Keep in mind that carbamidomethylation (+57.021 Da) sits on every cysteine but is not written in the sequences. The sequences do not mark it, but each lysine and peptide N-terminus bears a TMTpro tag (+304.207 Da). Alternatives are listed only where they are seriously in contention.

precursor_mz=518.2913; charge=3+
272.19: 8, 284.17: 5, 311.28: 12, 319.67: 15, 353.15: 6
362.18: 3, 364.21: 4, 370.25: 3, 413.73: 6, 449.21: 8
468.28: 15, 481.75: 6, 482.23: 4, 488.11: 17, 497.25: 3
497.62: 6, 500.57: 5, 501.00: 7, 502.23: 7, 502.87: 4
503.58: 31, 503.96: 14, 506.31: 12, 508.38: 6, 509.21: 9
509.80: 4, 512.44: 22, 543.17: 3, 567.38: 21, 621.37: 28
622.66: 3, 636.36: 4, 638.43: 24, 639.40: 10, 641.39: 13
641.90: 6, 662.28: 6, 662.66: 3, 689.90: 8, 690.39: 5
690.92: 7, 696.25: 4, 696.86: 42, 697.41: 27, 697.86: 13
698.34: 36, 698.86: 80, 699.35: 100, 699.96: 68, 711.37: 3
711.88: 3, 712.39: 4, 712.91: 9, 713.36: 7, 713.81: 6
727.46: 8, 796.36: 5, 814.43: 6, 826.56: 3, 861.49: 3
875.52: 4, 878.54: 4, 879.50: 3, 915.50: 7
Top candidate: YVCSTPLRPR
Probability: 99%
Elemental formula: C62[13C]7H114N18[15N]2O18S | Calculated mass: 1551.8516 Da | Matched intensity: 36% | Bond coverage: 7 of 9 | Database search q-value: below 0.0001 | Protein's organism: Streptomyces formicae | Observed mass: 1551.852 Da | Order taken from the database: P6-R8
Assigned peaks: {"272.19": "y2", "319.67": "y5^2", "370.25": "y6^2", "413.73": "y7^2", "468.28": "b1", "512.44": "prec-H2O^3", "567.38": "b2", "621.37": "y5-NH3", "638.43": "y5", "639.40": "y5 13C", "641.39": "b8^2", "689.90": "b9^2", "699.35": "a3", "727.46": "b3", "814.43": "b4", "826.56": "y7", "915.50": "b5"}

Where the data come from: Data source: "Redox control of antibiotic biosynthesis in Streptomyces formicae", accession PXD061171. Biological source: Streptomyces formicae. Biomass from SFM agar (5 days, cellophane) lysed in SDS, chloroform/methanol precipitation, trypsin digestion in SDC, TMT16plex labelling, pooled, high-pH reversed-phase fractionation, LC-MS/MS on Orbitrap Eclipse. The sample: material: whole-cell biomass; medium: SFM agar; time: 5 days growth. The proteins had been digested by trypsin. Data were collected with CID fragmentation on Orbitrap Eclipse. Fragments were measured at unit resolution, so match them within 0.5 m/z.